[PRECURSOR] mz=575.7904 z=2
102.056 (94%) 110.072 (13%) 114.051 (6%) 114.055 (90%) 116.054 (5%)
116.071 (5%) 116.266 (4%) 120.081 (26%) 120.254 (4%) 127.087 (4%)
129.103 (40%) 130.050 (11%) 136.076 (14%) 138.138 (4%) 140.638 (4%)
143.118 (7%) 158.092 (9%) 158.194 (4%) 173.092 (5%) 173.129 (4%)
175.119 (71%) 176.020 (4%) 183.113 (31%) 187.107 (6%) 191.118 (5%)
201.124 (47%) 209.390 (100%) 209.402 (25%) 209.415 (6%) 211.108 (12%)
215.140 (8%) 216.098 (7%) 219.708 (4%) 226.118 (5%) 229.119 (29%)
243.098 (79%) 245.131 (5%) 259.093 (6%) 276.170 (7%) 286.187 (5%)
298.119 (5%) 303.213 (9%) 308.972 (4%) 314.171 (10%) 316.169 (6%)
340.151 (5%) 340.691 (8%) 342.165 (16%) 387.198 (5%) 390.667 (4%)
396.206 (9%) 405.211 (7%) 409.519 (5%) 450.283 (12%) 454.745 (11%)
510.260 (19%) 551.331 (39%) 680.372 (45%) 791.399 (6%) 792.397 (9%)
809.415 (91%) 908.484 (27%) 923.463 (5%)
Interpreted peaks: 102.056 Imm-E, 114.055 b1, 120.081 Imm-F, 158.092 y1-17, 175.119 y1, 201.124 int(EV-28), 211.108 int(EV-18), 229.119 int(EV), 243.098 b2, 259.093 int(EE), 276.170 y4(2+), 286.187 y2-17, 303.213 y2, 314.171 a3, 340.691 y5(2+), 342.165 b3, 396.206 y6-18(2+), 405.211 y6(2+), 450.283 y3, 454.745 y7(2+), 510.260 y8-18(2+), 551.331 y4, 680.372 y5, 791.399 y6-18, 809.415 y6, 908.484 y7
Plausible peptides:
- [Acetyl]-AEVEETFKR	confident
Molecular formula: C50H79N13O18
Precursor error: -0.3 ppm
Matched intensity: 67%
Bond coverage: 8 of 8
Observed mass: 1149.566 Da
Stretches of unproven order: none

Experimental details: Organism(s): Macrostomum lignano. Sample conditions: strain: DV1. Digest: trypsin. The peptide ions were fragmented by HCD; the mass spectrometer was Q Exactive.